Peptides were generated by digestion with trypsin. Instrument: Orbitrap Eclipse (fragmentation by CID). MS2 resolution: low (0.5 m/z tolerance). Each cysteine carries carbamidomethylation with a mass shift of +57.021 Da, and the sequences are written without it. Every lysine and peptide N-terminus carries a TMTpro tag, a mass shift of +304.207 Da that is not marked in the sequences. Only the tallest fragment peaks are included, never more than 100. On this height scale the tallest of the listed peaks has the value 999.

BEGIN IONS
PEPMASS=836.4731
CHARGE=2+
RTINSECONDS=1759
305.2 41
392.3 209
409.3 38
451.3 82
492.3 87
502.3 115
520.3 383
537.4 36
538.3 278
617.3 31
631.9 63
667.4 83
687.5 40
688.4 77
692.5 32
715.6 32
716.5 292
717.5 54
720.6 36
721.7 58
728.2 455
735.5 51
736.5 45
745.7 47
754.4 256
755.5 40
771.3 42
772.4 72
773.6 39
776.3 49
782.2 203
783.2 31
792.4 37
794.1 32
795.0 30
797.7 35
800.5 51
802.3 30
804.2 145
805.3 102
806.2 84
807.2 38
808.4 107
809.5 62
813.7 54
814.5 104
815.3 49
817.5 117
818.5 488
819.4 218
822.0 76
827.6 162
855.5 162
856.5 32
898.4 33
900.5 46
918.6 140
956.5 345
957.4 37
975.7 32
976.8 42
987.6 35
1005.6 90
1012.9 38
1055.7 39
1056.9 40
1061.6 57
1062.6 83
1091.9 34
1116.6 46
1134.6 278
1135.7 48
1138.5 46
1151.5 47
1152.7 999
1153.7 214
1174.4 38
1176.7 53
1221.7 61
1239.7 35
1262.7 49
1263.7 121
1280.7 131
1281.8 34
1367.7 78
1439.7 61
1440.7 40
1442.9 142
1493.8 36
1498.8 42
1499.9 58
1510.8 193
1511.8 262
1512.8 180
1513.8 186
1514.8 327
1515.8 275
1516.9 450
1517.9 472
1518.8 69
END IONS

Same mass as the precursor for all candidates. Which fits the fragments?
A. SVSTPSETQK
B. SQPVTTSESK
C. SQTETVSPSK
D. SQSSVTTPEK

Answer: B
Matched fragment ions of the b and y series: 6 for A, 18 for B, 9 for C and 6 for D.

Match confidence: very high, 99%
Labelled peaks:
y_8 1152.7
b_2 520.3
y_6 956.5
b_4 716.5
y_2 538.3
b_8 1134.6
y_4 754.4
y_8 13C 1153.7
b_1 392.3
y_5 855.5
precursor-H2O++ 827.6
b_6 918.6
y_9 1280.7
y_9-NH3 1263.7
b_5 817.5
b_2-H2O 502.3
b_7 1005.6
a_2 492.3
y_3 667.4
y_1 451.3
a_4 688.4
b_9 1221.7
b_4 13C 717.5
b_5-NH3 800.5
y_9-H2O 1262.7
b_8-H2O 1116.6
b_6-H2O 900.5
y_4 13C 755.5
y_7 1055.7
y_6 13C 957.4
b_7-H2O 987.6
y_9 13C 1281.8
y_5 13C 856.5
b_3 617.3